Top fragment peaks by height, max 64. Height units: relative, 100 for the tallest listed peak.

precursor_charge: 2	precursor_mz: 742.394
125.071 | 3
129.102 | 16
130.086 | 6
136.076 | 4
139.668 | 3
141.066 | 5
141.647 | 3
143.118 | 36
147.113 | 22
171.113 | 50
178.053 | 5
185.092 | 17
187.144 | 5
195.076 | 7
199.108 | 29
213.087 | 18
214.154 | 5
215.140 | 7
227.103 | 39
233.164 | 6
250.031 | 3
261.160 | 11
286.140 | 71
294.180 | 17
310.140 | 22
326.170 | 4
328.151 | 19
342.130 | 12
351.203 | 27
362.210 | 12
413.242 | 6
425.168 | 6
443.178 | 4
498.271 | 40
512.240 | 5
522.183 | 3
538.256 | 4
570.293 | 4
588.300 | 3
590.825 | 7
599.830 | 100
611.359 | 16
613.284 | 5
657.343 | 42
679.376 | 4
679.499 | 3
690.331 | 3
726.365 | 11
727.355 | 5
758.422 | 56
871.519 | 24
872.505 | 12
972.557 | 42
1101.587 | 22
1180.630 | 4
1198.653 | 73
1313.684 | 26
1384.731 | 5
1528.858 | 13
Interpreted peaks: 147.113 y1 +K, 294.180 y2 +F, 351.203 y3 +G, 498.271 y4 +F, 611.359 y5 +L, 758.422 y6 +F, 871.519 y7 +I, 972.557 y8 +T, 1101.587 y9 +E, 1198.653 y10 +P, 599.830 y10^2, 1313.684 y11 +D, 657.343 y11^2, 1384.731 y12 +A, 171.113 b2 +VA, 286.140 b3 +D, 512.240 b5 +PE, 613.284 b6 +T, 726.365 b7 +I, 129.102 y1-18, 130.086 y1-17, 1180.630 y10-18, 590.825 y10-18^2, 143.118 a2, 185.092 int DP-28, 187.144 int TI-28, 199.108 int PE-28, 213.087 int DP, 215.140 int TI, 227.103 int PE, 233.164 int IF-28, 261.160 int IF, 310.140 int PET-18, 328.151 int PET, 342.130 int DPE, 362.210 int TIF, 443.178 int DPET, 588.300 int PETIF
Best hit: VADPETIFLFGFK - near certain
Modifications: none
Cleavages seen: 12 of 12
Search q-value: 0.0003
Protein match: Small ribosomal subunit protein eS24 (rps24, Q75K27)
Measured neutral mass: 1482.773 Da
Residues the ladder does not order: none

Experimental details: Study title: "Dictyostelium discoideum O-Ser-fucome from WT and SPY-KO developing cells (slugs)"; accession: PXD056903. The sample originates from Dictyostelium discoideum. O-fucosylated proteins of Dictyostelium discoideum slugs were captured by immunoprecipitation with anti-O-Ser-fucose antibodies. Wild-type AX3 was compared with a spy knockout lacking the O-fucosyltransferase, using three biological replicates with three technical replicates each. Recorded for this sample: strain: AX3; genotype: wild type; treatment: immunoprecipitation with anti-O-Ser-fucose antibody; extract: anti-FOS immunoprecipitate. Proteins were subjected to digestion with trypsin. How were the spectra acquired? On Q Exactive Plus, using HCD.